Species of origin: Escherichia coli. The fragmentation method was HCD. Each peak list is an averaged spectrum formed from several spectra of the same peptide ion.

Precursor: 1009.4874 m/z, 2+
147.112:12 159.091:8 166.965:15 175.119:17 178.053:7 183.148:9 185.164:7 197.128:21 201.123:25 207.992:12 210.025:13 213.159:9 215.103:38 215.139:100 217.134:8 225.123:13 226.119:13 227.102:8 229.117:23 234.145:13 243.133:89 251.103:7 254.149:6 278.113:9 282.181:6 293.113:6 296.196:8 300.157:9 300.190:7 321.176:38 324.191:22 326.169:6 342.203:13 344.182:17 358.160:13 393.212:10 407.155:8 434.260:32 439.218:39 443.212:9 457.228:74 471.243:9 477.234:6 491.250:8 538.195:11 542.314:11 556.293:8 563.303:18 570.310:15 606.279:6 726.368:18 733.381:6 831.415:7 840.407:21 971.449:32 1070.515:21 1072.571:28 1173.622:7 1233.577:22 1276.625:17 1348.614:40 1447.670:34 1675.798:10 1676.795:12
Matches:
  EIVDIVDYVMN[Deamidated]YEISSK	near certain
PTMs: deamidation on N11; Theoretical neutral mass: 2016.9602 Da; Intensity explained: 55%; Species: Escherichia coli; Order not shown by the fragments: E1-I2, V6-N11
Identified fragments:
147.112  y1
234.145  y2
321.176  y3
434.260  y4
563.303  y5
726.368  y6
243.133  b2
342.203  b3
457.228  b4
570.310  b5
225.123  b2-H2O
324.191  b3-H2O
439.218  b4-H2O
215.139  a2
542.314  a5
185.164  int. IV-CO
201.123  int. IS
213.159  int. IV
215.103  int. VD
229.117  int. DI
293.113  int. YE
443.212  int. DIVD
477.234  int. VDYV
491.250  int. IVDY